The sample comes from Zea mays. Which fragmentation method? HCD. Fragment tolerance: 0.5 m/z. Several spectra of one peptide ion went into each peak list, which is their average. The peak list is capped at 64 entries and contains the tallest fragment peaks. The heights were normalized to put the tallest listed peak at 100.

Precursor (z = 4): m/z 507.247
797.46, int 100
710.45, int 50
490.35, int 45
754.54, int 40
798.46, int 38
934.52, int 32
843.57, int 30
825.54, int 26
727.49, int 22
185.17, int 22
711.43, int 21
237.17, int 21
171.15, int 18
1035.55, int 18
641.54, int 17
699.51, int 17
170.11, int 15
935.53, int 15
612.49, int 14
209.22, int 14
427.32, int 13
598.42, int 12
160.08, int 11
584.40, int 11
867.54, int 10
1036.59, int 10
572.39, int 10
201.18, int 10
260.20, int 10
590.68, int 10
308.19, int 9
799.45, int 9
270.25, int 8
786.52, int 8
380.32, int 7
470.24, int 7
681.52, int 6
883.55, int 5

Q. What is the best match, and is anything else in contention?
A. KPSIWDTYTHSGYSIDR
Conf.: 99%

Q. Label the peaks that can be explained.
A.
490.35  y4+
710.45  y6+
797.46  y7+
934.52  y8+
1035.55  y9+
572.39  y14+++
612.49  b5+
727.49  b6+
641.54  y11-H2O++
209.22  b2-NH3+
584.40  a5+
699.51  a6+ or y12-NH3++
711.43  y6+ isotope
798.46  y7+ isotope
935.53  y8+ isotope
1036.59  y9+ isotope

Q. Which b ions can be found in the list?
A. b5 and b6.